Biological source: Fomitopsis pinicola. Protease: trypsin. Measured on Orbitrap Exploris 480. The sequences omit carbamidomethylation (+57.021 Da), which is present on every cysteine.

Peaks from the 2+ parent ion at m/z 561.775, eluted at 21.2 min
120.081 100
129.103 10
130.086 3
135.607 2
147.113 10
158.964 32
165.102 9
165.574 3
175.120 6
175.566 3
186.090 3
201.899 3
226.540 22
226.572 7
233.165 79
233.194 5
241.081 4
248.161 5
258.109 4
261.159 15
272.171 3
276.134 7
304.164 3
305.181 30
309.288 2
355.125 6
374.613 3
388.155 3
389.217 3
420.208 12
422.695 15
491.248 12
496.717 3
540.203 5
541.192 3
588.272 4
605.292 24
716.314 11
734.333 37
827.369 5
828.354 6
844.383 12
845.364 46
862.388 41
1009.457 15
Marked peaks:
y1	147.113
y2	248.161
y3	305.181
y4	420.208
y5	491.248
y6	605.292
y7	734.333
y8	862.388
y9	1009.457
b2	261.159
b3	389.217
y1-H2O	129.103
y1-NH3	130.086
y6-NH3	588.272
y7-H2O	716.314
y8-H2O	844.383
y8-NH3	845.364
y8-H2O²⁺	422.695
y9-NH3²⁺	496.717
a2	233.165
internal-QE	258.109
internal-FQ	276.134
imm F	120.081
Peptide: LFQENADGTK
Certainty: 99%
Molecular formula: C48H75N13O18
Intensity explained: 78%
Bonds covered: 9 of 9
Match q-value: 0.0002
Measured neutral mass: 1121.535 Da
Order not fixed by the main ion series: none